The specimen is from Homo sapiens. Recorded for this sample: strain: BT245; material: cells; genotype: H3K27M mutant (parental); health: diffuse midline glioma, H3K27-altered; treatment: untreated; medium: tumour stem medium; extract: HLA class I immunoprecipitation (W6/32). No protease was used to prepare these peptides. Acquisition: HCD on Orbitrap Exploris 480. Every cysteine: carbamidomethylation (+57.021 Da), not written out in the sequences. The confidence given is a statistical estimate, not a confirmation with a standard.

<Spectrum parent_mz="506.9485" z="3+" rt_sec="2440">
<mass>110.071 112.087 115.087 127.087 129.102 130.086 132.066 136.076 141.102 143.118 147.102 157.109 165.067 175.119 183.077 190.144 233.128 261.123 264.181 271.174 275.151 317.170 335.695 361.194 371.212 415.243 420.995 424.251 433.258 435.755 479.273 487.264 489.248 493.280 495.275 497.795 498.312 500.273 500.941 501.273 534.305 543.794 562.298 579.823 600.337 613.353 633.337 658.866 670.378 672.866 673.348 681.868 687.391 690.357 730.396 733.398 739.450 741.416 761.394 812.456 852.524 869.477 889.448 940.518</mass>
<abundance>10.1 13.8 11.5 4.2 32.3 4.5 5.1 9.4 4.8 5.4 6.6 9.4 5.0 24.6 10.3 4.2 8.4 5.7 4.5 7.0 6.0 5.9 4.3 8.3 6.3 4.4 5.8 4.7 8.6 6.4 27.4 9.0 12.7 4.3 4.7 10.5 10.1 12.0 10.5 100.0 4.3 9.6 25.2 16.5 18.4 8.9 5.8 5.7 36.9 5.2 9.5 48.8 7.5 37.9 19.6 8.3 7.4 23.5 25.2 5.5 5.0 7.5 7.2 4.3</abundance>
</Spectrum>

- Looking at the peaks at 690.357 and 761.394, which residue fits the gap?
  A difference of 71.037 is observed; it matches alanine (A), residue mass 71.037.

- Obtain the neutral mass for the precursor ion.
  Take the m/z, subtract 1.00728, multiply what remains by 3, and you get 1517.824 Da.

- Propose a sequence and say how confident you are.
  RYLEAGAAGLRWR (prob. 99%)

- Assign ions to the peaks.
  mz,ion
112.09,imm R-17
136.08,imm Y
157.11,y1-18
175.12,y1
317.17,b5^2+
335.70,y5-17^2+
361.19,y2
371.21,y6-17^2+
415.24,y7^2+
433.26,b3
479.27,y9^2+
500.27,y3-17
500.94,precursor-18^3+
501.27,precursor-17^3+
534.31,a4
543.79,y10^2+
562.30,b4
579.82,b11^2+
600.34,y11^2+
613.35,y4-17
633.34,b5
670.38,y5-17
672.87,b12^2+
673.35,y12-17^2+
681.87,y12^2+
690.36,b6
733.40,a7
741.42,y6-17
761.39,b7
812.46,y7-17
869.48,y8-17
889.45,b9
940.52,y9-17

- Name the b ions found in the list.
  b3, b4, b5, b6, b7, b9, b11 and b12.

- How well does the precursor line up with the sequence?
  The computed m/z is 506.9478; the error is therefore +1.4 ppm.

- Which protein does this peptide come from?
  Hsp70-binding protein 1 (HSPBP1, Q9NZL4), residues 152 to 164.